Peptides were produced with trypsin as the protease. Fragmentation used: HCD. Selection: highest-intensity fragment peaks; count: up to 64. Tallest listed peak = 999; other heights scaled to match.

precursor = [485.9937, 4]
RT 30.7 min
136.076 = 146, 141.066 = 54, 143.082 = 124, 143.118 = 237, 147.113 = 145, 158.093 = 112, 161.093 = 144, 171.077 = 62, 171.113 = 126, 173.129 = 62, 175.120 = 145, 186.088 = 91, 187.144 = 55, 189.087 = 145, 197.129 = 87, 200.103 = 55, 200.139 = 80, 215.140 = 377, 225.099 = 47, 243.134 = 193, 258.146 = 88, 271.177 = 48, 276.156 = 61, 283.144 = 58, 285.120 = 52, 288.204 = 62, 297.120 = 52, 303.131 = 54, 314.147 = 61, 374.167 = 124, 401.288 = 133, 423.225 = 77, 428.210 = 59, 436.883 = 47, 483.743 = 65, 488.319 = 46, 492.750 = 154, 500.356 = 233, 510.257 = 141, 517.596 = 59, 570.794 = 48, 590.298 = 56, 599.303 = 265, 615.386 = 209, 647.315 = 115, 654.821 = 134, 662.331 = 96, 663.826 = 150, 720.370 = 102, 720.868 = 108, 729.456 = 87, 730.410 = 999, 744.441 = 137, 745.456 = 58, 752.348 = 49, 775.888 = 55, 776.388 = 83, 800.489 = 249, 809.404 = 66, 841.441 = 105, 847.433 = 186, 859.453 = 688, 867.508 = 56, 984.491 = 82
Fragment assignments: 147.113 = y_1 | 276.156 = y_2 | 423.225 = y_3 | 510.257 = y_4 | 647.315 = y_5 | 847.433 = y_7 | 984.491 = y_8 | 492.750 = y_8++ | 570.794 = y_10++ | 599.303 = y_11++ | 663.826 = y_12++ | 720.370 = y_13++ | 189.087 = b_2 | 303.131 = b_3 | 374.167 = b_4 | 258.146 = y_2-H2O | 483.743 = y_8-H2O++ | 590.298 = y_11-H2O++ | 654.821 = y_12-H2O++ | 775.888 = y_14-NH3++ | 171.077 = b_2-H2O | 285.120 = b_3-H2O | 161.093 = a_2 | 314.147 = internal NAQ | 720.868 = y_13++ isotope | 776.388 = y_14-NH3++ isotope
Peptide call: STNAQLEGGVHSLHSFEK
Probability: 0.99
Modified residues: none | Theoretical neutral mass: 1939.9388 Da | Error: +3.5 ppm | Intensity explained: 33% | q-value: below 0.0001
Further peaks fit a co-eluting peptide: IEDDVIIR (2+), giving 175.120 = y_1 | 243.134 = b_2 | 288.204 = y_2 | 401.288 = y_3 | 500.356 = y_4 | 615.386 = y_5 | 730.410 = y_6 | 859.453 = y_7